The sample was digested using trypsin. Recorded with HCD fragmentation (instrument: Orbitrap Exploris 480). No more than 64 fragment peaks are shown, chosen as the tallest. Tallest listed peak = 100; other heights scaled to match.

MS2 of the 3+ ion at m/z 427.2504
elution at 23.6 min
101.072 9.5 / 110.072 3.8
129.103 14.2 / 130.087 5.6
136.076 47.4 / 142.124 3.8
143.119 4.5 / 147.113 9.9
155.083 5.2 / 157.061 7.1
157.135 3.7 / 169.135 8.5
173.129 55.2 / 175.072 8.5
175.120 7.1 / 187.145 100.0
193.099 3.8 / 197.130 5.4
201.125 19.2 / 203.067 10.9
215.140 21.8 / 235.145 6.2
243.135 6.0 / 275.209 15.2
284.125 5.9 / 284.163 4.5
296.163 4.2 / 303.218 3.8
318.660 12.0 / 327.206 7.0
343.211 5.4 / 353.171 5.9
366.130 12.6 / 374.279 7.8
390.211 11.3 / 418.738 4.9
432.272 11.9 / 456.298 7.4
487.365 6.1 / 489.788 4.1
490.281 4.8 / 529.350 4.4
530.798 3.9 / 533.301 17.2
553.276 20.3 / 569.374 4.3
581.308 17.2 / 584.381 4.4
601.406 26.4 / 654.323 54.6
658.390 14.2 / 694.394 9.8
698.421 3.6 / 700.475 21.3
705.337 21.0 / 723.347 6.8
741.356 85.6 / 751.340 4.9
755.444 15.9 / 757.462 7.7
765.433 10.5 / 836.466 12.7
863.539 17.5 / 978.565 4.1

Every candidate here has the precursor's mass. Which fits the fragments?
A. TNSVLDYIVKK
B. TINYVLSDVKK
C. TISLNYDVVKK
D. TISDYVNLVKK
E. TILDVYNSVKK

D
The number of matched b and y ions is 4 for A, 5 for B, 7 for C, 12 for D and 5 for E.

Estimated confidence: 99%
Fragment assignments: 187.15: a2, 136.08: imm(Y), 601.41: y5, 215.14: b2, 700.48: y6, 863.54: y7, 533.30: y9++, 275.21: y2, 129.10: y1-H2O, 366.13: int. SDY, 432.27: y7++, 147.11: y1, 374.28: y3, 327.21: int. VNL, 487.37: y4, 130.09: y1-NH3, 197.13: b2-H2O, 284.16: b3-H2O, 584.38: y5-NH3, 489.79: y8++, 978.57: y8
Likely also present: SLELAAIYDRK [z=3] - 201.13: b2, 303.22: y2, 581.31: y4, 694.39: y5, 765.43: y6, 836.47: y7